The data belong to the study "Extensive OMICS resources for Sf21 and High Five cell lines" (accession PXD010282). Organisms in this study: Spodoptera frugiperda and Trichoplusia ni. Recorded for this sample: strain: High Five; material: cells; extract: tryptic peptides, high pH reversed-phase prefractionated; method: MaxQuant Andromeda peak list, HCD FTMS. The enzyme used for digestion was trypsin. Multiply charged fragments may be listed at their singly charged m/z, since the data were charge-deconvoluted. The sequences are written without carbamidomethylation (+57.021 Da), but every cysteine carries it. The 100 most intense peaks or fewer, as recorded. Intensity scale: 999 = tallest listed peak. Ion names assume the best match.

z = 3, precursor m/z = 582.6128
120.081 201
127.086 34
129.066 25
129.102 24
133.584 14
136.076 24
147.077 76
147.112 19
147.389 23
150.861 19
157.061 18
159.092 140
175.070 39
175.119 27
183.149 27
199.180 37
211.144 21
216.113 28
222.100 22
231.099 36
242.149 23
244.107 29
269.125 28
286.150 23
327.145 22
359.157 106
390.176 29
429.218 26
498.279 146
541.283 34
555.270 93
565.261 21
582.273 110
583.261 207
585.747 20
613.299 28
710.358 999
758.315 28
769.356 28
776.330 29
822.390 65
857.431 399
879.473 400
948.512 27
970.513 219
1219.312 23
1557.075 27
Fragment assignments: 120.081 Imm-F, 147.077 a2, 157.061 b2-H2O, 159.092 Imm-W, 175.070 b2, 175.119 y1, 216.113 int GW-CO, 231.099 int TE, 242.149 int QI, 244.107 int GW, 359.157 int TEQ, 429.218 y7²⁺, 498.279 y4, 541.283 y9-NH3²⁺, 613.299 y5, 710.358 y6, 758.315 b7-H2O, 776.330 b7, 857.431 y7, 970.513 y8
Putative peptide: SSGWTEQIFPDSHVR
Confidence: 0.99
Chemical formula: C77H112N22O25 | Precursor error: -0.2 ppm | Share of listed intensity explained: 65% | Bonds covered: 7 of 14 | Protein match: Non-lysosomal glucosylceramidase (LOC113497787, A0A7E5VY89) | Species: Trichoplusia ni | Precursor neutral mass: 1744.817 Da | Order not shown by the fragments: G3-Q7, S12-V14